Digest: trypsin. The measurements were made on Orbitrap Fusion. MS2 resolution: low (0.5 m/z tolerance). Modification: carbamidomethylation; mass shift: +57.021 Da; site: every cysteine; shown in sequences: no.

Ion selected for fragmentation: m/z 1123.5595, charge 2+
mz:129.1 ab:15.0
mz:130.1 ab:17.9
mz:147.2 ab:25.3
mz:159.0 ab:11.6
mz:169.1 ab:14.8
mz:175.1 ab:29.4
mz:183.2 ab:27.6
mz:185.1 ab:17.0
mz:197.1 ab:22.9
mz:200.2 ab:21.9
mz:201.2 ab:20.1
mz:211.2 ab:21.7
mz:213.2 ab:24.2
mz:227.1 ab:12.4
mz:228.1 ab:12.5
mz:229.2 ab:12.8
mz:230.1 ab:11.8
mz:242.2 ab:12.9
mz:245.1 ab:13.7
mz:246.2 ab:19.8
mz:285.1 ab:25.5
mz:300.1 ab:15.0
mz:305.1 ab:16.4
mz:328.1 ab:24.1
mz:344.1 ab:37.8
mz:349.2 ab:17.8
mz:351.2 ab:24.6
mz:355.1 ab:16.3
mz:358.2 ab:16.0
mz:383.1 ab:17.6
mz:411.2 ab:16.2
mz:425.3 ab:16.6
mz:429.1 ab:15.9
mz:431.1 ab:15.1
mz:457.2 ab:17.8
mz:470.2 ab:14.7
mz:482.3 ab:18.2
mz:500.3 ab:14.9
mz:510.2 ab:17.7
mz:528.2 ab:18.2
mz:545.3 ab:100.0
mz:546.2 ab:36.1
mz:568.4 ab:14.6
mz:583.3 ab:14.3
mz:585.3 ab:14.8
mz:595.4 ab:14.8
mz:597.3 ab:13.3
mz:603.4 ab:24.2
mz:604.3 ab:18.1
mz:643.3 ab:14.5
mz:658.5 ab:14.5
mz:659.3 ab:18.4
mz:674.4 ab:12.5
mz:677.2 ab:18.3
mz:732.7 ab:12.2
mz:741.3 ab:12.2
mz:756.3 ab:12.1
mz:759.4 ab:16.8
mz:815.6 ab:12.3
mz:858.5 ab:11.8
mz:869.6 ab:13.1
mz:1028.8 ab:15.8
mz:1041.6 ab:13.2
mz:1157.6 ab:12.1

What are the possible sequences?
- MSDPDMIEGIIDAVTIPVMAK (confidence 0.99)

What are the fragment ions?
m/z 130.1: y1-NH3
m/z 147.2: y1
m/z 200.2: y2-H2O
m/z 349.2: y3
m/z 431.1: b4
m/z 528.2: b5-H2O
m/z 545.3: y5
m/z 658.5: y6
m/z 659.3: b6-H2O
m/z 677.2: b6
m/z 759.4: y7
m/z 858.5: y8
m/z 1157.6: y11

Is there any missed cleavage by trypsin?
Zero.

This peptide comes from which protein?
Pyridoxal 5'-phosphate synthase subunit PdxS (pdxS, A0QWG8), residues 70 to 90.